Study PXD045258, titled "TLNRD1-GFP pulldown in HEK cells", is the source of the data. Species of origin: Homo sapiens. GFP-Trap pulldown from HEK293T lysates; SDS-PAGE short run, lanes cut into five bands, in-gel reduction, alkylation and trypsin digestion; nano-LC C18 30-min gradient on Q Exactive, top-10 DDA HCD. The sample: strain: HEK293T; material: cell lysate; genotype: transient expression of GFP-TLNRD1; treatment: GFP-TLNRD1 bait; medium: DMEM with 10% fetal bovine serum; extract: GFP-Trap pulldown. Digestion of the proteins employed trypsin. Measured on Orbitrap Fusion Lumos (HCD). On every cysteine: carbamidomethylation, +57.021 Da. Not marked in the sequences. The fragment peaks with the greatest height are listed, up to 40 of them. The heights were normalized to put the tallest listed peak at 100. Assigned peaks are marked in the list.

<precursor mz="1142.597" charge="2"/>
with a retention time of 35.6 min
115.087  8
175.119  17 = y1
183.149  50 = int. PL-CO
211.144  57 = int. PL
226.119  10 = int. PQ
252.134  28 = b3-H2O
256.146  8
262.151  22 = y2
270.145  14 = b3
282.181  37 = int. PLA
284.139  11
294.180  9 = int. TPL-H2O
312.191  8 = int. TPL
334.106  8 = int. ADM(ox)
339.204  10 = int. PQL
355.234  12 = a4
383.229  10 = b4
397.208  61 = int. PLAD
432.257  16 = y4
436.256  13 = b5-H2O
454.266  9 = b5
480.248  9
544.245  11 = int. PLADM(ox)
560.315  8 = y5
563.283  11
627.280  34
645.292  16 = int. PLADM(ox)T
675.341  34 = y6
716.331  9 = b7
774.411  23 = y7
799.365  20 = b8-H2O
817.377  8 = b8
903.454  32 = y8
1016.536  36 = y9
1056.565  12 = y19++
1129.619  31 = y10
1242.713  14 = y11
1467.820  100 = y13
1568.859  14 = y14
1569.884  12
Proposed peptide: ATPLADM(ox)TPQLLLEVS(fo)QGLSR
Chance of being right: 90%
Other possibilities: none found
Chemical formula: C98H166N26O34S | Theoretical neutral mass: 2283.1780 Da | Backbone bonds with an ion: 16 of 20 | Protein match: Talin rod domain-containing protein 1 (TLNRD1, Q9H1K6) | Species: Homo sapiens